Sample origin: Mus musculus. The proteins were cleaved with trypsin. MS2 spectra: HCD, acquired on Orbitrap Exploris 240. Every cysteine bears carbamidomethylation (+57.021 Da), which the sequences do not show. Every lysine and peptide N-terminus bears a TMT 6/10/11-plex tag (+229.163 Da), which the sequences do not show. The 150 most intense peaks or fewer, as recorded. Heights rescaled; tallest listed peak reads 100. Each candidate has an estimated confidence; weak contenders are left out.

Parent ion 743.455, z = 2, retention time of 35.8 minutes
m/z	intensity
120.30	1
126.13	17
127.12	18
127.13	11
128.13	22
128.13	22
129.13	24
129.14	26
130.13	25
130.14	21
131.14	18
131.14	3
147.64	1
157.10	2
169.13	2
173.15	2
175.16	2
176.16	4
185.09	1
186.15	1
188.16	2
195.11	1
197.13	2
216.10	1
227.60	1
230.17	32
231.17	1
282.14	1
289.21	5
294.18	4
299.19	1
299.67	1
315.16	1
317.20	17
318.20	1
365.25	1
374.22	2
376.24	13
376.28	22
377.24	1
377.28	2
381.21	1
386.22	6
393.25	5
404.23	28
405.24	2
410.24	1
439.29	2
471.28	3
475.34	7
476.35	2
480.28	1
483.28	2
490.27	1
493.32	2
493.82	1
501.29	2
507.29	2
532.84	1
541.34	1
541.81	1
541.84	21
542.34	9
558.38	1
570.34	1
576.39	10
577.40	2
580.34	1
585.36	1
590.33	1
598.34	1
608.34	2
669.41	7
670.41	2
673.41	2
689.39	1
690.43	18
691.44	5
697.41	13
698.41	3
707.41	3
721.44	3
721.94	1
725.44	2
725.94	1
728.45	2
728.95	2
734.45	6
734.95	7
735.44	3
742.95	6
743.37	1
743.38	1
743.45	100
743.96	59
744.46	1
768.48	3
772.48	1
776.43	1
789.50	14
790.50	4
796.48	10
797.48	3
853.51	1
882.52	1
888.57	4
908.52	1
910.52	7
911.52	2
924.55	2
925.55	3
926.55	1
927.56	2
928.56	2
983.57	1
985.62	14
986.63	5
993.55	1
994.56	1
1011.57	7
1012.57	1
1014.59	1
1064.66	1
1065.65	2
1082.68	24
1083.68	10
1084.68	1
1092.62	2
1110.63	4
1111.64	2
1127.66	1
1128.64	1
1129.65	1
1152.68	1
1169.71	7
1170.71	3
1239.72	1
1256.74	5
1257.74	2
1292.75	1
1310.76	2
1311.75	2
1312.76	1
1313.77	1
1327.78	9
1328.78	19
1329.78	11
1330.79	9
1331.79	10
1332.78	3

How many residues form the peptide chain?
Peptide length = 10 residues.

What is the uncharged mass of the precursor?
1484.895 Da [(m/z − 1.00728) × 2].

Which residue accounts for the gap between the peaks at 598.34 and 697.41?
Measured gap 99.07 versus residue mass 99.07: a match to valine (V).

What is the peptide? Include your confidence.
SSPPVVNTVK
Match probability: 99%

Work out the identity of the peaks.
743.45: p^2
743.96: p^2 iso1
230.17: cleaved tag
404.23: b2
129.14: reporter
130.13: reporter
1082.68: y8
129.13: reporter
128.13: reporter
376.28: y1
128.13: reporter
541.84: y8^2
130.14: reporter
127.12: reporter
690.43: y4
131.14: reporter
126.13: reporter
317.20: b1
789.50: y5
985.62: y7
697.41: b5
376.24: a2
127.13: reporter
576.39: y3
1083.68: y8 iso1
796.48: b6
542.34: y8^2 iso1
475.34: y2
1169.71: y9
910.52: b7
1011.57: b8
734.95: p-NH3^2
669.41: a5
386.22: b2-H2O
734.45: p-H2O^2
289.21: a1
986.63: y7 iso1
691.44: y4 iso1
393.25: internal PPVV
1110.63: b9
888.57: y6
294.18: internal PPV
790.50: y5 iso1
131.14: reporter
797.48: b6 iso1
698.41: b5 iso1
768.48: a6
1170.71: y9 iso1
735.44: p-NH3^2 iso1
405.24: b2 iso1
483.28: b3-H2O
608.34: internal PPVVNT
1111.64: b9 iso1
169.13: internal PV-CO
911.52: b7 iso1
507.29: internal PPVVN
493.32: y7^2
501.29: b3
476.35: y2 iso1
197.13: internal PV
577.40: y3 iso1
377.28: y1 iso1
673.41: y4-NH3
1065.65: y8-NH3
157.10: internal SP-CO
670.41: a5 iso1
1092.62: b9-H2O
231.17: cleaved tag iso1
1012.57: b8 iso1
1064.66: y8-H2O
993.55: b8-H2O
744.46: p^2 iso2
381.21: internal SPPV
185.09: internal SP
570.34: a4
282.14: internal SPP
772.48: y5-NH3
994.56: b8-H2O iso1
558.38: y3-H2O
410.24: internal PVVN
377.24: a2 iso1
882.52: a7
315.16: internal VNT
195.11: internal PP
318.20: b1 iso1
532.84: y8-H2O^2
598.34: b4
983.57: a8
493.82: y7^2 iso1
1084.68: y8 iso2
216.10: internal NT
1152.68: y9-NH3
585.36: y9^2

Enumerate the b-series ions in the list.
b1, b2, b3, b4, b5, b6, b7, b8 and b9.

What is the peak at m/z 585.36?
m/z 585.36: y9^2, the last 9 residues (SPPVVNTVK), charge 2+.